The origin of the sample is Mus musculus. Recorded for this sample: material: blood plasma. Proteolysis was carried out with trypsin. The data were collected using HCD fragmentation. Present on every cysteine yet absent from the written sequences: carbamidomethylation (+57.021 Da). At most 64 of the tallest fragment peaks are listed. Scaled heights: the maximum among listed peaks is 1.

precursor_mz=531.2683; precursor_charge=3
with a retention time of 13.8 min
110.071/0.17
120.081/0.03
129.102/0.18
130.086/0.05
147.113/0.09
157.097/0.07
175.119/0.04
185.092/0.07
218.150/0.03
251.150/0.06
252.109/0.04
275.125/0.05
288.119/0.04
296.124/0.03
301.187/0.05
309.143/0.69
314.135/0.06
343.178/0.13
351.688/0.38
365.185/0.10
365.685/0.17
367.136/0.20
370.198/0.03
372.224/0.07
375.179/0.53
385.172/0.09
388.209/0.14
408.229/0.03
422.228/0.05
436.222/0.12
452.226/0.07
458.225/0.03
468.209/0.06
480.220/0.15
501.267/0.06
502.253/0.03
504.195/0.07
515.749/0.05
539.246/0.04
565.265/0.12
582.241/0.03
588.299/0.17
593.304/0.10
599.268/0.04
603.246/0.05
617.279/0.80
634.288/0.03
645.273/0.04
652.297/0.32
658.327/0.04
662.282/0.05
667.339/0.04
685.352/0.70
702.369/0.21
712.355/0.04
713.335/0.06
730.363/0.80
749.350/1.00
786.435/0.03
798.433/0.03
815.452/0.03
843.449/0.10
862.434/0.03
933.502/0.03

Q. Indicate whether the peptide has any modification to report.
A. Yes. Present: oxidation on M12.

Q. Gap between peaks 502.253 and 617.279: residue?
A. The separation is 115.026, consistent with aspartate (D) at residue mass 115.027.

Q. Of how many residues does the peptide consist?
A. It has 14 residues.

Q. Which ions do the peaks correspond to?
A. y1 147.113 | y2 218.150 | y3 365.185 | y4 436.222 | y5 565.265 | y6 652.297 | y7 749.350 | y7++ 375.179 | y8 862.434 | b2 251.150 | b3 388.209 | b4 502.253 | b5 617.279 | b5++ 309.143 | b6 730.363 | b6++ 365.685 | b7 843.449 | b7++ 422.228 | y1-H2O 129.102 | y1-NH3 130.086 | y3-CH4SO 301.187 | y4-CH4SO 372.224 | y5-CH4SO 501.267 | y6-CH4SO 588.299 | y6-H2O 634.288 | y7-CH4SO 685.352 | y7-CH4SO++ 343.178 | y8-CH4SO 798.433 | b3-H2O 370.198 | b5-H2O 599.268 | b6-H2O 712.355 | b6-NH3 713.335 | a6 702.369 | a7 815.452 | int. PS-CO 157.097 | int. PS 185.092 | int. HN 252.109 | int. HH 275.125 | int. SEA 288.119 | int. PSE-H2O 296.124 | int. PSE 314.135 | int. HND 367.136 | int. PSEA 385.172 | int. HNDI 480.220 | int. HHND 504.195 | int. PSEAM(ox)A 603.246 | H immonium 110.071

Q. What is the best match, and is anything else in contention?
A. LHHNDIIPSEAM(ox)AK [high]

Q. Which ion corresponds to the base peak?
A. That peak, m/z 749.350, is y7: the last 7 residues (PSEAMAK), charge 1+.

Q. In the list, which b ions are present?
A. b2, b3, b4, b5, b6 and b7.